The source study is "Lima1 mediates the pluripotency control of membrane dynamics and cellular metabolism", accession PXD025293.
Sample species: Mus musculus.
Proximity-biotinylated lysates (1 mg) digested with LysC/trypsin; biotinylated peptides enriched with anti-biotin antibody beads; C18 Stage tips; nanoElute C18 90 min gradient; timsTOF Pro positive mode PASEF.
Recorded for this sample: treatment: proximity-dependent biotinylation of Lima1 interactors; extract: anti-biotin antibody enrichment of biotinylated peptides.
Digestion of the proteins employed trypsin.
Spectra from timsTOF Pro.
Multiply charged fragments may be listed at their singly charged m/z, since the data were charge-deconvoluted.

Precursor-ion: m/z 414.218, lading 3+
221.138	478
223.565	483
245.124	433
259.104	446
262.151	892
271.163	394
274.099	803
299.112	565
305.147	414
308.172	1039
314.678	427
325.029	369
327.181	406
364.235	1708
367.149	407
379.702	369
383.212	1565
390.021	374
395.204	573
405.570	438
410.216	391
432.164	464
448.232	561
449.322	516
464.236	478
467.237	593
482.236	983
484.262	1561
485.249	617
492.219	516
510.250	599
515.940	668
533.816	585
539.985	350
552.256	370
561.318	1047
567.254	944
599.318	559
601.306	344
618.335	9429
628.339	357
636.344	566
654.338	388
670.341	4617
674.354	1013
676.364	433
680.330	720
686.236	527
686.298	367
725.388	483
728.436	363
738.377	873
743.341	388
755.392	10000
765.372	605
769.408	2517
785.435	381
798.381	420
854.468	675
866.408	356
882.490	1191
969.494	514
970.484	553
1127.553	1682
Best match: ISADVHGIWSR - 0.99
Chemical formula: C55H85N17O16; Monoisotopic mass: 1239.6360 Da; Share of listed intensity explained: 45%; Backbone bonds with an ion: 8 of 10; From protein: Ubiquitin-like modifier-activating enzyme 6 (Uba6, Q8C7R4); Protein positions: 184-194; Measured neutral mass: 1239.632 Da; Termini: one end was not made by the enzyme
Peak labels: y6 755.39 | y5 618.34 | y10 1127.55 | y4 561.32 | int(HGI) 308.17 | y2 262.15 | y6-NH3 738.38 | b7 680.33 | y7 854.47 | y8^2 485.25 | y3 448.23 | y8 969.49 | y2-NH3 245.12 | y5-NH3 601.31